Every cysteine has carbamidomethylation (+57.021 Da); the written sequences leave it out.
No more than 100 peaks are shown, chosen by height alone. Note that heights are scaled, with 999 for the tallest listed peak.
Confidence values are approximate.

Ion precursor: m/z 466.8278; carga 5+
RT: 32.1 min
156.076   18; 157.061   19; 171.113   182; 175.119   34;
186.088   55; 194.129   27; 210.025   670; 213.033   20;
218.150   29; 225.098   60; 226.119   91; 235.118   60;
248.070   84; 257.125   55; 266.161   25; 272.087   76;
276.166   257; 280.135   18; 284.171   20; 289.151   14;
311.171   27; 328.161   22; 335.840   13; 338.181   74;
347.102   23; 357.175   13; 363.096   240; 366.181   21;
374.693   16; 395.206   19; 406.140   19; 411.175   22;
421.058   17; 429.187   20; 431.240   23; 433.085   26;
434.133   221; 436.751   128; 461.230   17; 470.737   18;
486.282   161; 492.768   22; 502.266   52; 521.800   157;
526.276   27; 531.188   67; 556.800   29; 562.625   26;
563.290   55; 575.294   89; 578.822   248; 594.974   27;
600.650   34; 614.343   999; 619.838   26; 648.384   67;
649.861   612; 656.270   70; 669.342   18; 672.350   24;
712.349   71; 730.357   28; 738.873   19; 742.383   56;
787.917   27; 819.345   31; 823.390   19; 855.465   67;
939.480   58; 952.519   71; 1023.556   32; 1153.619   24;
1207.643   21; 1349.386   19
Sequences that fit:
#1 SCDAPPQVNHATIVQHYQHK | 0.99
Modified residues: only the fixed ones
Theoretical neutral mass: 2329.1022 Da
Error: +0.2 ppm
Protein's organism: Salmo salar
Fragment matches:
b2: 248.070
y2-H2O: 266.161
y2: 284.171
b3: 363.096
y3-NH3: 395.206
a4: 406.140
b4: 434.133
b5: 531.188
y4: 575.294
y15(3+): 600.650
y11-H2O(2+): 672.350
y5: 712.349
y13(2+): 787.917
y6-NH3: 823.390
y7: 939.480
y9: 1153.619
y10-NH3: 1207.643

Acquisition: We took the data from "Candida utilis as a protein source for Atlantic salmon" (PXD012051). Sample species: Salmo salar. Experimental condition: material: blood plasma. Protein digestion was performed with trypsin. Instrument | Q Exactive.